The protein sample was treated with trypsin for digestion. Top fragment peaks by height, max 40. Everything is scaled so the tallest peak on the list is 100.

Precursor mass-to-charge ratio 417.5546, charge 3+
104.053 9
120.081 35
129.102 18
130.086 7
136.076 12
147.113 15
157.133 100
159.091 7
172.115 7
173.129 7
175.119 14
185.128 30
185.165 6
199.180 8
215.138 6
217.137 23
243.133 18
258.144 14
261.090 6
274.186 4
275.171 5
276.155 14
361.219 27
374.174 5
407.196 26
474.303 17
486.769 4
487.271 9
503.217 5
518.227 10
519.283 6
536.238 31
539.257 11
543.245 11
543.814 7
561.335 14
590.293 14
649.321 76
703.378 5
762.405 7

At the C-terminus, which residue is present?
R, arginine.

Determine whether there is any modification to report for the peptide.
No, none.

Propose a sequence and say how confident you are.
1. KNQGDFSLSVR | 99%

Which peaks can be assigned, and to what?
175.119 y1+; 274.186 y2+; 361.219 y3+; 474.303 y4+; 561.335 y5+; 120.081 Imm-F

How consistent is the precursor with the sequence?
Taking 417.5544 as the calculated m/z, the error equals +0.4 ppm.

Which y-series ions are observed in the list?
y1, y2, y3, y4 and y5.

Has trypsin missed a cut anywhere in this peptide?
1 in total, after K1.